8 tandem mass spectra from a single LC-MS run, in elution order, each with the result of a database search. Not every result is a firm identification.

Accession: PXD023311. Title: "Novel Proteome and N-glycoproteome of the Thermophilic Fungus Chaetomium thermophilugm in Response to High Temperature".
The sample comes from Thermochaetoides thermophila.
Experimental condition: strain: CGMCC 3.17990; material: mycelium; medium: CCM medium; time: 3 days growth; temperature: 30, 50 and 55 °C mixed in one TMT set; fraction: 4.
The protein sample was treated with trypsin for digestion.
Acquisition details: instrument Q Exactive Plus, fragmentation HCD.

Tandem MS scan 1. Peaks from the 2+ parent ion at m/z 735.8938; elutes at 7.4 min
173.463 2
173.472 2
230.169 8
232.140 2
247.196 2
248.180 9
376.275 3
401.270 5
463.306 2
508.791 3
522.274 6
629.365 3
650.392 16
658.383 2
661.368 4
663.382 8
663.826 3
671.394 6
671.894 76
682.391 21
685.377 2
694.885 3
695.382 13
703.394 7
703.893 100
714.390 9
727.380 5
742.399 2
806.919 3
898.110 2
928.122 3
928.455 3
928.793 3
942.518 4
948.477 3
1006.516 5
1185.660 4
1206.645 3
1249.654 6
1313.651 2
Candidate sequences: unassigned

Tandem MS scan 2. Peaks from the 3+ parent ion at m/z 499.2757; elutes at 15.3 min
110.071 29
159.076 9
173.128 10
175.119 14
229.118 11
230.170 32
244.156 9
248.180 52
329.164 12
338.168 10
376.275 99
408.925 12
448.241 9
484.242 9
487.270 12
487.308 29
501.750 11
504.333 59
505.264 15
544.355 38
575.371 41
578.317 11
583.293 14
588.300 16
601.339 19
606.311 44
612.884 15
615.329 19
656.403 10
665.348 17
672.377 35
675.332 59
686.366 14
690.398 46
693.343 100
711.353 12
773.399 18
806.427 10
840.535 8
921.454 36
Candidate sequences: {"(tmt)-ELEALQEAHAR": "35%", "anything else": "65%"}
Interpreted peaks:
110.071 29 Imm-H
159.076 9 ?
173.128 10 ?
175.119 14 y1
229.118 11 ?
230.170 32 cleaved tag
244.156 9 ?
248.180 52 ?
329.164 12 ?
338.168 10 ?
376.275 99 ?
408.925 12 ?
448.241 9 y8++
484.242 9 ?
487.270 12 ?
487.308 29 ?
501.750 11 ?
504.333 59 ?
505.264 15 ?
544.355 38 ?
575.371 41 ?
578.317 11 ?
583.293 14 y5
588.300 16 ?
601.339 19 b3
606.311 44 ?
612.884 15 ?
615.329 19 ?
656.403 10 ?
665.348 17 ?
672.377 35 b4
675.332 59 ?
686.366 14 ?
690.398 46 ?
693.343 100 y6-H2O
711.353 12 y6
773.399 18 ?
806.427 10 y7-H2O
840.535 8 ?
921.454 36 ?

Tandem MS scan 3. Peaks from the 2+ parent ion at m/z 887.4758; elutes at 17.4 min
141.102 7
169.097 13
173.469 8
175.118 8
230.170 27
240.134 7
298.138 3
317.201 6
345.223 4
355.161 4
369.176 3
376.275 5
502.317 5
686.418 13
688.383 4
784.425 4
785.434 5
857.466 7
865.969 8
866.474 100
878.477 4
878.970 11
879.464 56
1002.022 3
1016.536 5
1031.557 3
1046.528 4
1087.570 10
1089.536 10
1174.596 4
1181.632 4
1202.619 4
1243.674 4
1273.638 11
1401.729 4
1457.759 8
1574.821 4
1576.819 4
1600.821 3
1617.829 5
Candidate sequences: {"(tmt)-SPSVSGSLSPESAAIR": "80%", "anything else": "20%"}
Interpreted peaks:
141.102 7 ?
169.097 13 ?
173.469 8 ?
175.118 8 y1
230.170 27 cleaved tag
240.134 7 ?
298.138 3 ?
317.201 6 b1
345.223 4 ?
355.161 4 ?
369.176 3 ?
376.275 5 ?
502.317 5 ?
686.418 13 ?
688.383 4 ?
784.425 4 ?
785.434 5 ?
857.466 7 ?
865.969 8 ?
866.474 100 ?
878.477 4 parent-H2O++
878.970 11 parent-NH3++
879.464 56 ?
1002.022 3 ?
1016.536 5 ?
1031.557 3 b9
1046.528 4 ?
1087.570 10 y11
1089.536 10 ?
1174.596 4 y12
1181.632 4 ?
1202.619 4 ?
1243.674 4 ?
1273.638 11 ?
1401.729 4 ?
1457.759 8 y15
1574.821 4 ?
1576.819 4 ?
1600.821 3 ?
1617.829 5 ?

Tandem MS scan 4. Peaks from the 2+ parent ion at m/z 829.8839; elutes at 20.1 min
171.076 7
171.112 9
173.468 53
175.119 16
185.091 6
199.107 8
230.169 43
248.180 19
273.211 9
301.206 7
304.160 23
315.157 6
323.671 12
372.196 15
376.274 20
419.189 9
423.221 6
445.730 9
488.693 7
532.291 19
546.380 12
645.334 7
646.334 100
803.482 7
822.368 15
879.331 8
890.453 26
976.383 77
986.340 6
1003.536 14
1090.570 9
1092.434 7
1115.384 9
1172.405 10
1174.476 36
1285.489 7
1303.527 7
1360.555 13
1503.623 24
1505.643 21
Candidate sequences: none found

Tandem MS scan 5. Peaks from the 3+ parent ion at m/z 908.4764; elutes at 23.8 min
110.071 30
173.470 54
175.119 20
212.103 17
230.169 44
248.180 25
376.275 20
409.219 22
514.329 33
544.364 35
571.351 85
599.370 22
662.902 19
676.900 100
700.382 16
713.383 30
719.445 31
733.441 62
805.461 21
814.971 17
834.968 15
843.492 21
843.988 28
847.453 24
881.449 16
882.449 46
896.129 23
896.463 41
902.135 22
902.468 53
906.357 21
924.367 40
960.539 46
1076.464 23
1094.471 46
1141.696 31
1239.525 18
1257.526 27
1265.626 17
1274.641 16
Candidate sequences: {"(tmt)-SAGSPAFLPPELC(cam)GPAHGEVSGK(tmt)": "60%", "anything else": "40%"}
Interpreted peaks:
110.071 30 Imm-H
173.470 54 ?
175.119 20 ?
212.103 17 ?
230.169 44 cleaved tag
248.180 25 ?
376.275 20 y1
409.219 22 ?
514.329 33 ?
544.364 35 ?
571.351 85 ?
599.370 22 ?
662.902 19 ?
676.900 100 ?
700.382 16 b6
713.383 30 ?
719.445 31 ?
733.441 62 ?
805.461 21 y6
814.971 17 ?
834.968 15 ?
843.492 21 ?
843.988 28 ?
847.453 24 b7
881.449 16 ?
882.449 46 y15++
896.129 23 ?
896.463 41 ?
902.135 22 ?
902.468 53 parent-H2O+++
906.357 21 ?
924.367 40 ?
960.539 46 b8
1076.464 23 ?
1094.471 46 ?
1141.696 31 ?
1239.525 18 ?
1257.526 27 ?
1265.626 17 ?
1274.641 16 ?

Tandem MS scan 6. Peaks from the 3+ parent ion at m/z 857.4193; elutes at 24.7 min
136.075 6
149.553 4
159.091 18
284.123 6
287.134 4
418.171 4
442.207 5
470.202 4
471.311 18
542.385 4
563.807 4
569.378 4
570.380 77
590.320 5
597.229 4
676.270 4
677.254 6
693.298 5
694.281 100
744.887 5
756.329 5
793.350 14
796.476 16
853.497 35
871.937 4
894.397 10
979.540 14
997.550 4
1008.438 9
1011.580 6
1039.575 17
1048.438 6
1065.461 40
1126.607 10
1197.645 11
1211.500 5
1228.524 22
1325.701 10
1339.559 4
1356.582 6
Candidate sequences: none found

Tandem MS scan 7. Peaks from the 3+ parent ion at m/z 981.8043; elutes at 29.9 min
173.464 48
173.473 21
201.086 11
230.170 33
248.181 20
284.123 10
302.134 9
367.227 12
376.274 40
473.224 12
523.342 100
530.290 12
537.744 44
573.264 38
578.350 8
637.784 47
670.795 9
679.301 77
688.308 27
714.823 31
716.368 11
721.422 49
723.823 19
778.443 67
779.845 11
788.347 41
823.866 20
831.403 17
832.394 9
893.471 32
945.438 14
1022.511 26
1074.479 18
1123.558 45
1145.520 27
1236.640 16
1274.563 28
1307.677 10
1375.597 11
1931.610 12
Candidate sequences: not identified

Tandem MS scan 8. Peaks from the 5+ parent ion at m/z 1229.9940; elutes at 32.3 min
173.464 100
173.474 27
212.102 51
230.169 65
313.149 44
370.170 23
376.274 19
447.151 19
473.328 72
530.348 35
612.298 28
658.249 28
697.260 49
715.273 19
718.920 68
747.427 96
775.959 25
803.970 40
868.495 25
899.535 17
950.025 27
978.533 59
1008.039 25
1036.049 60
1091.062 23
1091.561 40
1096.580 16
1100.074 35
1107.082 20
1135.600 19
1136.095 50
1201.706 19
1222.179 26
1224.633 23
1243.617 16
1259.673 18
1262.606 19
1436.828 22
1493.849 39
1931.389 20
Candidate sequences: unidentified